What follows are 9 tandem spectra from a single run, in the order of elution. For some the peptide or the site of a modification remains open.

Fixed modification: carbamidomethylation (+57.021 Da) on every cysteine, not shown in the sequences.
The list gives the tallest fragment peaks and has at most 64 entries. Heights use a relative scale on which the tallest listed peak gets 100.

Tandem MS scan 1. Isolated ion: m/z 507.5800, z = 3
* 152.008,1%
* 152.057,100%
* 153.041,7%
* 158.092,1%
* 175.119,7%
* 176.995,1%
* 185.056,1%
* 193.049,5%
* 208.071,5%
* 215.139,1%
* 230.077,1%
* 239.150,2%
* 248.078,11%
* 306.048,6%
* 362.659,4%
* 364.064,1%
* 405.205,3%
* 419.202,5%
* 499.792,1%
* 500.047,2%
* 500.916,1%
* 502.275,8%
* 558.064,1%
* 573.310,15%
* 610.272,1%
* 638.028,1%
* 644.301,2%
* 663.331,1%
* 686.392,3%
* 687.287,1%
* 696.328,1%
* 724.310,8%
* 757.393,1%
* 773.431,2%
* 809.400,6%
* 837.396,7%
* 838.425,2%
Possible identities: no peptide assigned
Some peaks fit a peptide that may have been co-isolated: SHRNDGGLIAGAQAR/3 at m/z 508.26, with y1 175.12, y5 502.28, y6 573.31, b5 610.27, y7 686.39, b7 724.31, b8 837.40

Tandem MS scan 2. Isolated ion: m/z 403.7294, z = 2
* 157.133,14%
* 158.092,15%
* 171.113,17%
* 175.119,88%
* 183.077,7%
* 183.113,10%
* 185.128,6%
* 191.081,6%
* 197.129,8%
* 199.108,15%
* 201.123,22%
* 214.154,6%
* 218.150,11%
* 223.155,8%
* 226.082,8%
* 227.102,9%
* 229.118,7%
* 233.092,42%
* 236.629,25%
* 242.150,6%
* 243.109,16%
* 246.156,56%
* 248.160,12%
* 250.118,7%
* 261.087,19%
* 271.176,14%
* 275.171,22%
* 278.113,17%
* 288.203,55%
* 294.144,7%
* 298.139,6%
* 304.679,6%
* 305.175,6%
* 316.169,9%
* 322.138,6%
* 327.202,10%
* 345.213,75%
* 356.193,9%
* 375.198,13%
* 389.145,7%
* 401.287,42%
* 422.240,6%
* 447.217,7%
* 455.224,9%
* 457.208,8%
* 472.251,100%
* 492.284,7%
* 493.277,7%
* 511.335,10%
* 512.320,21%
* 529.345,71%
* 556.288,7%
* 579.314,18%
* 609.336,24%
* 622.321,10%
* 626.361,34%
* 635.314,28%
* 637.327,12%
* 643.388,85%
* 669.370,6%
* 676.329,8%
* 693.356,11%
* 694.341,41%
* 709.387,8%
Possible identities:
1. KADVFAR (doubtful, 25%)
2. YANGLLR (doubtful, 20%)
The evidence is split between these peptides.
Assignments for the leading candidate:
* 157.133,14% [?]
* 158.092,15% [y1-NH3]
* 171.113,17% [?]
* 175.119,88% [y1]
* 183.077,7% [?]
* 183.113,10% [b2-NH3]
* 185.128,6% [?]
* 191.081,6% [?]
* 197.129,8% [?]
* 199.108,15% [b4-NH3++]
* 201.123,22% [?]
* 214.154,6% [?]
* 218.150,11% [?]
* 223.155,8% [?]
* 226.082,8% [?]
* 227.102,9% [?]
* 229.118,7% [?]
* 233.092,42% [?]
* 236.629,25% [?]
* 242.150,6% [?]
* 243.109,16% [?]
* 246.156,56% [y2]
* 248.160,12% [?]
* 250.118,7% [?]
* 261.087,19% [?]
* 271.176,14% [?]
* 275.171,22% [?]
* 278.113,17% [?]
* 288.203,55% [?]
* 294.144,7% [?]
* 298.139,6% [b3-NH3]
* 304.679,6% [?]
* 305.175,6% [?]
* 316.169,9% [?]
* 322.138,6% [?]
* 327.202,10% [?]
* 345.213,75% [?]
* 356.193,9% [?]
* 375.198,13% [?]
* 389.145,7% [?]
* 401.287,42% [?]
* 422.240,6% [?]
* 447.217,7% [?]
* 455.224,9% [?]
* 457.208,8% [?]
* 472.251,100% [?]
* 492.284,7% [y4]
* 493.277,7% [?]
* 511.335,10% [?]
* 512.320,21% [?]
* 529.345,71% [?]
* 556.288,7% [?]
* 579.314,18% [?]
* 609.336,24% [?]
* 622.321,10% [?]
* 626.361,34% [?]
* 635.314,28% [?]
* 637.327,12% [?]
* 643.388,85% [?]
* 669.370,6% [?]
* 676.329,8% [?]
* 693.356,11% [?]
* 694.341,41% [?]
* 709.387,8% [?]

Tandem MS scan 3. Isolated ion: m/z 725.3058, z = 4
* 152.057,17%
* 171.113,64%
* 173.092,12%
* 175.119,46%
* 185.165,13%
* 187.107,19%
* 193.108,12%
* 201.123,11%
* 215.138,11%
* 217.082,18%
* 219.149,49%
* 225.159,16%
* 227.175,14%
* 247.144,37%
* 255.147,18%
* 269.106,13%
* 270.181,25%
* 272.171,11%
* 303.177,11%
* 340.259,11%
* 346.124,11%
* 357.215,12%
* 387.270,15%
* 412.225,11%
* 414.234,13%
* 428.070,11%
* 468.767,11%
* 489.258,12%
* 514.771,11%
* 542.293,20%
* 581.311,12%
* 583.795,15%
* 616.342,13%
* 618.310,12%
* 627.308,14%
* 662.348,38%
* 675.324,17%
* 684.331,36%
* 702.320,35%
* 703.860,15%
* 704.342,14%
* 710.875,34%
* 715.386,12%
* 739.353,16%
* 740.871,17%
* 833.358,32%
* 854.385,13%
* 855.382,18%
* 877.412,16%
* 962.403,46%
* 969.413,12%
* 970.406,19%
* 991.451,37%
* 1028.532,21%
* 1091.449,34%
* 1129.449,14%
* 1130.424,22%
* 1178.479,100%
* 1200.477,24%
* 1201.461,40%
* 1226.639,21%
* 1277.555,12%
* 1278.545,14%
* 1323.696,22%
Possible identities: no peptide assigned
Some peaks fit a peptide that may have been co-isolated: VFACDDSYWQR/2 at m/z 723.81, with y1 175.12, b2 247.14, y2 303.18, y3 489.26, y5 739.35, y6 854.39, y7 969.41, y9 1200.48

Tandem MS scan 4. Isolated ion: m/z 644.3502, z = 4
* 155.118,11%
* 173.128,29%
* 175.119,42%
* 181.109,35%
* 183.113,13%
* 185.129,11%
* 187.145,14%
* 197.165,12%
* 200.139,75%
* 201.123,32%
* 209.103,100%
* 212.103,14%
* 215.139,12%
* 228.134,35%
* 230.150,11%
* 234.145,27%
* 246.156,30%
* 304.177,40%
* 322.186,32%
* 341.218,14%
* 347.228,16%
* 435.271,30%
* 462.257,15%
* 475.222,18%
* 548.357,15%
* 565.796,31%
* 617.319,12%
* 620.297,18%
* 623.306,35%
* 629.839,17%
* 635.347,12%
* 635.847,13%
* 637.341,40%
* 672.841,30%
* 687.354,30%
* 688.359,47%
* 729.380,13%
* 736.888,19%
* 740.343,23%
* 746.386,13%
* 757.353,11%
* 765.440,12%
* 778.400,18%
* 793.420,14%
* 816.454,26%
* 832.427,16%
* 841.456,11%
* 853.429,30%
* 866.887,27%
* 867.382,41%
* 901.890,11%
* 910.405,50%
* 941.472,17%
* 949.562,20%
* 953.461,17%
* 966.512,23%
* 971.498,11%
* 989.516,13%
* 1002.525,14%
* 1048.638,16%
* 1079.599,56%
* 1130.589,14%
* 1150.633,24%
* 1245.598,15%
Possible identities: not identified

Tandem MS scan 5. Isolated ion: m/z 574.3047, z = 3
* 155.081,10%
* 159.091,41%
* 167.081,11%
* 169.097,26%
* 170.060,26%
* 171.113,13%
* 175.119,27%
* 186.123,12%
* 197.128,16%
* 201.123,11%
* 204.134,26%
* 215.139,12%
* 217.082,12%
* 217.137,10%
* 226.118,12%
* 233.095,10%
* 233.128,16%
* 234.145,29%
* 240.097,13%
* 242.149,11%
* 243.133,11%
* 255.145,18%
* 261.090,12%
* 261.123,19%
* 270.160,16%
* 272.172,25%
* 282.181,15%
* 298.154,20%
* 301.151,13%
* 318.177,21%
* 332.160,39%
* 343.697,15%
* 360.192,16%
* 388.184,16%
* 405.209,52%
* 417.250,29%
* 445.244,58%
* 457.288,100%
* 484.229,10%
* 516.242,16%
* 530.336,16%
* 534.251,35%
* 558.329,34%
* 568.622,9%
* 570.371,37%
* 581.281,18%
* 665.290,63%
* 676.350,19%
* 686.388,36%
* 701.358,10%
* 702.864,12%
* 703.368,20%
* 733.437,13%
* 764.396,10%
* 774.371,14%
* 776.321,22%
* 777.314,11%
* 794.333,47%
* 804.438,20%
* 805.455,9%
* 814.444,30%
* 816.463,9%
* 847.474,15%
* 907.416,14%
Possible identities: no reliable match
Some peaks fit a peptide that may have been co-isolated: LPAYLQQLEMESNGK/3 at m/z 574.29, with y2 204.13, b3 282.18, y3 318.18, y4 405.21, b4 445.24, y5 534.25, b5 558.33, y6 665.29, b6 686.39, y7 794.33, b7 814.44, y8 907.42

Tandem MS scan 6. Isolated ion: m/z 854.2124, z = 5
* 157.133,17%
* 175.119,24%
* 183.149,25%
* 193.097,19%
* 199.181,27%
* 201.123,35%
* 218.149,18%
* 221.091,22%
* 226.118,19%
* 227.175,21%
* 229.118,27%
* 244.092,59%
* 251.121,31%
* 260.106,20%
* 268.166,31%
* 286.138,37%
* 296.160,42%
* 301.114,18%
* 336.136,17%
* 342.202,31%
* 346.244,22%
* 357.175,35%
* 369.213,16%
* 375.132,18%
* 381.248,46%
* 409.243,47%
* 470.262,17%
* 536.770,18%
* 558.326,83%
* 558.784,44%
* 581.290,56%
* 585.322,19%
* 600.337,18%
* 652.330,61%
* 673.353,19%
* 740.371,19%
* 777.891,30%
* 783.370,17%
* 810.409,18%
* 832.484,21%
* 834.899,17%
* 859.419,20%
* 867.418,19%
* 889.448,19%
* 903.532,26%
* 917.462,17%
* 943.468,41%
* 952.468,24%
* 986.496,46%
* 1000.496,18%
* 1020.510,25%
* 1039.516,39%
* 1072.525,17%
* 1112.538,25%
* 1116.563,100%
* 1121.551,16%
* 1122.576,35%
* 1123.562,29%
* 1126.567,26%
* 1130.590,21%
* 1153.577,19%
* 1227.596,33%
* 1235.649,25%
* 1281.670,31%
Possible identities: none found

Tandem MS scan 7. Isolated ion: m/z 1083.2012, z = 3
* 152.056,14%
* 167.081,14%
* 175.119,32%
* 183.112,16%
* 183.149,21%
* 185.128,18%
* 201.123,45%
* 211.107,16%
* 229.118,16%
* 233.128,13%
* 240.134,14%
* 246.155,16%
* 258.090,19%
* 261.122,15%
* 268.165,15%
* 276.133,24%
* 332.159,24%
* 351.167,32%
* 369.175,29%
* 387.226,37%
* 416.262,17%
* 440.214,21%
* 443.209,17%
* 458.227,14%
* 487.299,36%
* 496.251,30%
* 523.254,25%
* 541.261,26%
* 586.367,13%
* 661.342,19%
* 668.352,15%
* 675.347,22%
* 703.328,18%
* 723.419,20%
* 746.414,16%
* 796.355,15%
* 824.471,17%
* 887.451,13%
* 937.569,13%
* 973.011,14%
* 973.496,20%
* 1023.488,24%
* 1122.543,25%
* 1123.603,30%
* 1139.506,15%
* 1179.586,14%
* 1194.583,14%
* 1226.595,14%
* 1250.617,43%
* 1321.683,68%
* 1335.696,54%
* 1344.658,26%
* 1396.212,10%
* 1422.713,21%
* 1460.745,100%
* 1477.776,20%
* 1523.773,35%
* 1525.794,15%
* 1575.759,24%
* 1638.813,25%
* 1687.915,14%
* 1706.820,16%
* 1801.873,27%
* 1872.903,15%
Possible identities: no reliable match
Some peaks fit a peptide that may have been co-isolated: EVGTATPYALEELAYDTSPDGELTHVAAVAR/3 at m/z 1082.86, with y1 175.12, b2 229.12, y2 246.16, y4 416.26, b5 458.23, y5 487.30, y6 586.37, y8 824.47, y13 1335.70, y15 1523.77, y16 1638.81, y17 1801.87, y18 1872.90

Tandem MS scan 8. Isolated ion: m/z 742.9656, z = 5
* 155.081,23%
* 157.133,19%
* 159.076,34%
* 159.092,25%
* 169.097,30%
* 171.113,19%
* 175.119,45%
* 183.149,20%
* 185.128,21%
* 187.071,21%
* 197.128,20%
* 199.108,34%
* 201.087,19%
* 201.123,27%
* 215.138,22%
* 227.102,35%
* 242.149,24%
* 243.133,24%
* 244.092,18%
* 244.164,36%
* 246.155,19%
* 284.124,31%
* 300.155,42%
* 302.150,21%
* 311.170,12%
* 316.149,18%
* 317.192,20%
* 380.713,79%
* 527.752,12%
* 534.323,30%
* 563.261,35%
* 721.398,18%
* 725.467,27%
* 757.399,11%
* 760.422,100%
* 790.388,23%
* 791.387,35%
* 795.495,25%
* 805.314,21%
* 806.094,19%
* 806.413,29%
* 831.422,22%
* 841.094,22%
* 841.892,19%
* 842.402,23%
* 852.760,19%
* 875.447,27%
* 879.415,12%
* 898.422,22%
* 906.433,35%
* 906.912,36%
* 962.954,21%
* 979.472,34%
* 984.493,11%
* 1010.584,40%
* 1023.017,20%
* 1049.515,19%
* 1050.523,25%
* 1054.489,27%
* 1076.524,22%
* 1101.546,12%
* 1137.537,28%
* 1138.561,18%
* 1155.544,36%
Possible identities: no peptide assigned

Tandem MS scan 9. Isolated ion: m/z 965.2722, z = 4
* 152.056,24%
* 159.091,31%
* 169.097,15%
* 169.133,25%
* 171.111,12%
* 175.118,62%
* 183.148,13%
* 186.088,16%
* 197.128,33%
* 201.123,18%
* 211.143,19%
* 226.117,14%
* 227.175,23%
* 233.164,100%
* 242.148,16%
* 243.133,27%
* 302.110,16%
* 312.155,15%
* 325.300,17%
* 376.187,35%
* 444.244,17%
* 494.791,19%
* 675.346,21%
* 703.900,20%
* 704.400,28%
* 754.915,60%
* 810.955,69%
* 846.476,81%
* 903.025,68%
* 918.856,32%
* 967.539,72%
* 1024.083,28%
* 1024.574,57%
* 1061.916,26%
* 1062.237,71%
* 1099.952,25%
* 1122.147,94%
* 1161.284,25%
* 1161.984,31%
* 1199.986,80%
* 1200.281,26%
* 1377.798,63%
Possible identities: no reliable match

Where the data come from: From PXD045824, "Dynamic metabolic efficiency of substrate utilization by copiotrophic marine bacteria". Species in the dataset: Alteromonas macleodii and Ruegeria pomeroyi DSS-3. Conditions of this sample: strain: DSS-3; material: cells; medium: glucose + acetate. The proteins had been digested by trypsin. The peptides were measured on Orbitrap Fusion.